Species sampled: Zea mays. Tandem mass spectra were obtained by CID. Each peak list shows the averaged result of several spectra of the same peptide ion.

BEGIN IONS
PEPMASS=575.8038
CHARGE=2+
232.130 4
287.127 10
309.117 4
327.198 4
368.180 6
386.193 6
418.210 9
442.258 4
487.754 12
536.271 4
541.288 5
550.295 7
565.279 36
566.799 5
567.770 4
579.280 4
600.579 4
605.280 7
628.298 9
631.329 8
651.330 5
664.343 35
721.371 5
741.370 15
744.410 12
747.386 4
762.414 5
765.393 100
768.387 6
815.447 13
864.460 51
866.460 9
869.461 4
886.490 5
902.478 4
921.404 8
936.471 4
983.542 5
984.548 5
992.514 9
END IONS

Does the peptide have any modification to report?
No, nothing to report.

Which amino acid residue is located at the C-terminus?
The residue is arginine (R).

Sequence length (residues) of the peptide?
10 amino acid residues.

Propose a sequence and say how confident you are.
TGQVTVFWGR
Confidence: very high, 99%

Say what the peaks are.
  765.393 y6+
  864.460 y7+
  565.279 y4+
  664.343 y5+
  487.754 y8-H2O++
  287.127 b3+
  992.514 y8+
  418.210 y3+
  386.193 b4+
  368.180 b4-H2O+
  566.799 precursor-H2O++
  747.386 y6-H2O+
  232.130 y2+

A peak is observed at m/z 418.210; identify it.
m/z 418.210 is y3+: the last 3 residues (WGR), charge 1+.